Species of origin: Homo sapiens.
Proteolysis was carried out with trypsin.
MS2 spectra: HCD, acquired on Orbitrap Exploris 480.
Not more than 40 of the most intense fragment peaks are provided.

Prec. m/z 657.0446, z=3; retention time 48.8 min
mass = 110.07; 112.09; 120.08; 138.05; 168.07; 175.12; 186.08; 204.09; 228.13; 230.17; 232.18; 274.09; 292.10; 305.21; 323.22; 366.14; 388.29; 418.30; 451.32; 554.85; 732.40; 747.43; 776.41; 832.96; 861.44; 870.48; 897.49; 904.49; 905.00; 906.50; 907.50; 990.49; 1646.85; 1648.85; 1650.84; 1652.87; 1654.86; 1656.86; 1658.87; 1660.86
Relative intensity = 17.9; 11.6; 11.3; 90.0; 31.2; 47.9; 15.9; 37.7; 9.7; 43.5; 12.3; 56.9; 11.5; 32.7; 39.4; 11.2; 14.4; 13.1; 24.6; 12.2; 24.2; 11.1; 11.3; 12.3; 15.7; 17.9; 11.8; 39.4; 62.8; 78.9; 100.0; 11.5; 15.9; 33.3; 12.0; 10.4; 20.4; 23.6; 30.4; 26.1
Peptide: [TMTpro]-LEK[TMTpro]EEQQTLSR
Certainty: 90%
Calculated mass: 1968.1137 Da | Precursor mass error: -0.9 ppm | Intensity explained: 17% | Source protein: E3 ubiquitin-protein ligase TRIM38 (TRIM38, O00635) | Order taken from the database: E2-K3, T8-S10
Fragment ions:
175.12	y1
732.40	y6
861.44	y7
990.49	y8
776.41	y10++
418.30	b1
554.85	b4++
747.43	b7++
112.09	R-NH3 immonium
305.21	whole tag